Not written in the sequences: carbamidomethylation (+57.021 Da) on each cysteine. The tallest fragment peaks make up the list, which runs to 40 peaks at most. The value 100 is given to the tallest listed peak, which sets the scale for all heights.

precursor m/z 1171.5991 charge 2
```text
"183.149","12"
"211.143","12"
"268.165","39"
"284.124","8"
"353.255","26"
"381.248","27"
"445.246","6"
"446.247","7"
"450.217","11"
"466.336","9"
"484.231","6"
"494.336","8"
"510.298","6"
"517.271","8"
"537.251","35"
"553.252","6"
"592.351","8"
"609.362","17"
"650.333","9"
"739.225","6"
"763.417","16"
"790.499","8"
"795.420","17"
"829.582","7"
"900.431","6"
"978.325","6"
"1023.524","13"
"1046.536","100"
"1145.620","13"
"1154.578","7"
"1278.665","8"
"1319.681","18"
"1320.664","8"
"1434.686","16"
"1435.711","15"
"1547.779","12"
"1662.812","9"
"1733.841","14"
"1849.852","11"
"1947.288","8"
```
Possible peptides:
  PLGILDADLDSSVPADIISSTDK | 99%
Mods: none
Elemental formula: C101H168N24O39
Error: -2.7 ppm
Bonds covered: 15 of 22
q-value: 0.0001
Order not shown by the fragments: P1-L2, P14-D16, S20-K23
Marked peaks: [(183.149, "a2"), (211.143, "b2"), (268.165, "b3"), (284.124, "internal-PAD"), (353.255, "a4"), (381.248, "b4"), (450.217, "y4"), (466.336, "a5"), (494.336, "b5"), (537.251, "y5"), (609.362, "b6"), (650.333, "y6"), (763.417, "y7"), (795.420, "b8"), (1023.524, "b10"), (1046.536, "y10"), (1145.620, "y11"), (1278.665, "b13-H2O"), (1319.681, "y13"), (1434.686, "y14"), (1547.779, "y15"), (1662.812, "y16"), (1733.841, "y17")]

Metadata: The sample comes from Homo sapiens. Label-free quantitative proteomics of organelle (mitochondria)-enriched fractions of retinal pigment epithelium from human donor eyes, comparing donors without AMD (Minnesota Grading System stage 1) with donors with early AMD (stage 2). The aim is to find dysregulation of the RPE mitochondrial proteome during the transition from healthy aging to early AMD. The sample: material: retinal pigment epithelium, organelle-enriched fraction; clinical group: no AMD (Minnesota Grading System stage 1). Protease: trypsin. Note that the instrument was Orbitrap Fusion Lumos.